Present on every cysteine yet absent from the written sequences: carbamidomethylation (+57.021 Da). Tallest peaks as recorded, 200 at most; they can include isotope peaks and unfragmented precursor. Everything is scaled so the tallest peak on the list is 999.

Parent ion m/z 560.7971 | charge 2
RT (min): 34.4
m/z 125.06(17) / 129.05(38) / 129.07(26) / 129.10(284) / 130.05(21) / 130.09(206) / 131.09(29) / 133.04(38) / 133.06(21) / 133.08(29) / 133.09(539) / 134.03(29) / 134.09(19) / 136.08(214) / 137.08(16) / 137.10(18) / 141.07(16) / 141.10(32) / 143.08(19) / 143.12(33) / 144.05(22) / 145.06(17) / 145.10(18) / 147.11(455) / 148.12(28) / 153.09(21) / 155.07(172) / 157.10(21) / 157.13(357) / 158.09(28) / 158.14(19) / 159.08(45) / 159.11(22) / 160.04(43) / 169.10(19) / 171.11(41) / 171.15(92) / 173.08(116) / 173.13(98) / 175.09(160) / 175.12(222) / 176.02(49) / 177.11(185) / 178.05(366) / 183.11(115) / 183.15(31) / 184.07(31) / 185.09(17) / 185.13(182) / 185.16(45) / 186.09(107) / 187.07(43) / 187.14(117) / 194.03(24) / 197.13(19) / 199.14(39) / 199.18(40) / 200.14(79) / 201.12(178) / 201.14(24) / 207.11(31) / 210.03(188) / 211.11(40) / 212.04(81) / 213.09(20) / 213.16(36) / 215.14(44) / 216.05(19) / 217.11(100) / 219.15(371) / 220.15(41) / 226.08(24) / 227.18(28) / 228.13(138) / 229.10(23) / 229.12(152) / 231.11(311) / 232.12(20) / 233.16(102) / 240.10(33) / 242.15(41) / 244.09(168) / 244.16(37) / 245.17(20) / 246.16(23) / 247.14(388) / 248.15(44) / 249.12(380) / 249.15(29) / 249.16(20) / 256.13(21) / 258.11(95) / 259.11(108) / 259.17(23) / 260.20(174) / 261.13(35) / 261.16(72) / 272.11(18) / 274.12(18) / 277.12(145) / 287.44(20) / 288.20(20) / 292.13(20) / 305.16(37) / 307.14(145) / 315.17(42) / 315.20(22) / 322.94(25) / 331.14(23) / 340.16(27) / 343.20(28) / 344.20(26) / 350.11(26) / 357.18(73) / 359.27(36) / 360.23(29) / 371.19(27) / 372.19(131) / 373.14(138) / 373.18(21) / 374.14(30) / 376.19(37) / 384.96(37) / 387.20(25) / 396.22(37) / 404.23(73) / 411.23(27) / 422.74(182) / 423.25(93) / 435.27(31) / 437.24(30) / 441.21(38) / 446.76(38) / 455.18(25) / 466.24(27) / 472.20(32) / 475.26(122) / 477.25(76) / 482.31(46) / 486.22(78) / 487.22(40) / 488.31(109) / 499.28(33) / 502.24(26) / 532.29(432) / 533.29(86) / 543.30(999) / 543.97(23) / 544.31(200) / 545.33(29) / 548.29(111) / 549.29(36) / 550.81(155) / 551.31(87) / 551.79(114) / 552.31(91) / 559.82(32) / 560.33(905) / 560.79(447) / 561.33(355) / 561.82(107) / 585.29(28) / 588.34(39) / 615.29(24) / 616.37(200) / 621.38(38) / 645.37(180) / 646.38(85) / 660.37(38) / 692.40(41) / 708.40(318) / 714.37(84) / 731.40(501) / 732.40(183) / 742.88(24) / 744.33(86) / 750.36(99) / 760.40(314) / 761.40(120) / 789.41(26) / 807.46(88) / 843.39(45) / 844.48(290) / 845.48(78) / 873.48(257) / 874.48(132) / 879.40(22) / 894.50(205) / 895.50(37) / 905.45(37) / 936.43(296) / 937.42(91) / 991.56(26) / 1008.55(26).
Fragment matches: 147.11: y1+ | 260.20: y2+ | 359.27: y3+ | 488.31: y4+ | 616.37: y5+ | 731.40: y6+ | 844.48: y7+ | 422.74: y7++ | 991.56: y8+ | 277.12: b2+ | 129.10: y1-H2O+ | 130.09: y1-NH3+ | 714.37: y6-NH3+ | 259.11: b2-H2O+ | 372.19: b3-H2O+ | 744.33: b6-H2O+ | 843.39: b7-H2O+ | 249.12: a2+ | 551.79: prec-H2O++ | 357.18: internal LDQ | 376.19: internal FLD | 472.20: internal DQEV | 486.22: internal LDQE | 148.12: y1+ isotope | 423.25: y7++ isotope | 732.40: y6+ isotope | 845.48: y7+ isotope
Sequence: EFLDQEVIK - 0.99
Mods: none; Elemental formula: C51H81N11O17; Monoisotopic mass: 1119.5812 Da; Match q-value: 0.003; Taxon: Dictyostelium discoideum; Order not shown by the fragments: none

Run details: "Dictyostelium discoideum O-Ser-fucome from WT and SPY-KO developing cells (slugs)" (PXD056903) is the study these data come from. This sample is of Dictyostelium discoideum origin. Recorded for this sample: strain: AX3; genotype: wild type; treatment: immunoprecipitation with anti-O-Ser-fucose antibody; extract: anti-FOS immunoprecipitate. The proteins had been digested by trypsin. Instrument = Q Exactive Plus; fragmentation = HCD.